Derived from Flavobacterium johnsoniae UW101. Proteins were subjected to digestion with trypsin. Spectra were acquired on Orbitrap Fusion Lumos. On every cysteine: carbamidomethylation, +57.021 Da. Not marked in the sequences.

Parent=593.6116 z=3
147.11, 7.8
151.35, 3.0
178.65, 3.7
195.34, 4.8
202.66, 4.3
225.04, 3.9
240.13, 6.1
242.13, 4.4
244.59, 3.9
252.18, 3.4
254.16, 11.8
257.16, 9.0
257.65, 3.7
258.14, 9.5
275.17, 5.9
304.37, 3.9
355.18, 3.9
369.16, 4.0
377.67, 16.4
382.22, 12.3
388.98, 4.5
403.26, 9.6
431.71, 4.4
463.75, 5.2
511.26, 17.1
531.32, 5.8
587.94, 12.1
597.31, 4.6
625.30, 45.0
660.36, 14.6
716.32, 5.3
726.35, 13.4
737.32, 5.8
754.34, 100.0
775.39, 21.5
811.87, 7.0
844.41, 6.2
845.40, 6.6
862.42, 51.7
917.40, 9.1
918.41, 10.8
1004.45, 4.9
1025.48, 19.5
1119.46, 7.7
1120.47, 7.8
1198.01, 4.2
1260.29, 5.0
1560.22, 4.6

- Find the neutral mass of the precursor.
  1777.813 Da, which is the difference m/z − 1.00728 multiplied by 3.

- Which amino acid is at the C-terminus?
  Lysine, symbol K.

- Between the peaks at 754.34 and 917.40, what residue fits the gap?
  Observed difference: 163.06. Matching residue: tyrosine (Y). Residue mass: 163.06.

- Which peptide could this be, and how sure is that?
  RPGAENEYSDEQKQK
Chance of being right: 99%

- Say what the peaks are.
  y1 at 147.11, b2 at 254.16, y2-H2O at 257.16, y2-NH3 at 258.14, y2 at 275.17, b7-NH3++ at 369.16, b7++ at 377.67, b4 at 382.22, y3 at 403.26, y7++ at 431.71, b5 at 511.26, y4 at 531.32, precursor-NH3+++ at 587.94, a6 at 597.31, b6 at 625.30, y5 at 660.36, a7 at 726.35, b7-NH3 at 737.32, b7 at 754.34, y6 at 775.39, y14++ at 811.87, y7-H2O at 844.41, y7-NH3 at 845.40, y7 at 862.42, b8 at 917.40, y8 at 1025.48, b10 at 1119.46, b10 M+1 at 1120.47

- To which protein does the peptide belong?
  Mannonate dehydratase (uxuA, A5FC71), residues 152 to 166.

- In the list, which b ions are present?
  b2, b4, b5, b6, b7, b8 and b10.